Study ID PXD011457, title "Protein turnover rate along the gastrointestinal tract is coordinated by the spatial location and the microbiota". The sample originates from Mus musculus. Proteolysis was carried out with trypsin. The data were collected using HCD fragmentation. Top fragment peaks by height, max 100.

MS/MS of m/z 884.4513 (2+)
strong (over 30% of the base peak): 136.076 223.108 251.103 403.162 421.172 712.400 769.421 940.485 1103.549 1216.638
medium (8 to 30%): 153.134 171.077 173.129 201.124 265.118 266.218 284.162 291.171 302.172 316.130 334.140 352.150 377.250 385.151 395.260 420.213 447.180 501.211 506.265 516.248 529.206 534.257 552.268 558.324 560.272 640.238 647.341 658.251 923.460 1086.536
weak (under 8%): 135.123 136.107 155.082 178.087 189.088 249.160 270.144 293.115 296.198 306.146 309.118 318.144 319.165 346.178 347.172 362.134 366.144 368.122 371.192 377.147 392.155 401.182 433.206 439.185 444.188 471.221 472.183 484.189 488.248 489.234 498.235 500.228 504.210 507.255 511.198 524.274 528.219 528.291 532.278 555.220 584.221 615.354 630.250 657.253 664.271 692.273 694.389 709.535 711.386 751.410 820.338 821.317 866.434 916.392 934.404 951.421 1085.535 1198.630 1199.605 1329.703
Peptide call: SYTSILYGNGPGYELK(+6), probability 0.99
Mods: a heavy SILAC label on K16
Monoisotopic mass: 1766.8822 Da
Intensity explained: 69%
From protein: Alkaline phosphatase (Alpi, F8VPQ6)
Location: 407-422
Protein's organism: Mus musculus
Fragment ions: {"y1-H2O": 135.12, "Imm-Y": 136.08, "y1-NH3": 136.11, "y1": 153.13, "int. GP": 155.08, "int. TS-H2O": 171.08, "int. SI-CO": 173.13, "int. TS": 189.09, "int. SI": 201.12, "a2": 223.11, "b2": 251.10, "int. YT": 265.12, "y2": 266.22, "int. TSI-H2O": 284.16, "int. YE": 293.12, "int. TSI": 302.17, "int. PGY": 318.14, "b3-H2O": 334.14, "b3": 352.15, "y3-H2O": 377.25, "int. YGNG": 392.16, "y3": 395.26, "b4-H2O": 421.17, "b4": 439.19, "a5": 524.27, "b5-H2O": 534.26, "b5": 552.27, "y4": 558.32, "int. PGYEL": 560.27, "b6-H2O": 647.34, "y6-H2O": 694.39, "y6": 712.40, "y7-H2O": 751.41, "y7": 769.42, "y8-NH3": 866.43, "y9-NH3": 923.46, "y9": 940.49, "y10-H2O": 1085.54, "y10": 1103.55, "y11-H2O": 1198.63, "y11-NH3": 1199.61, "y11": 1216.64}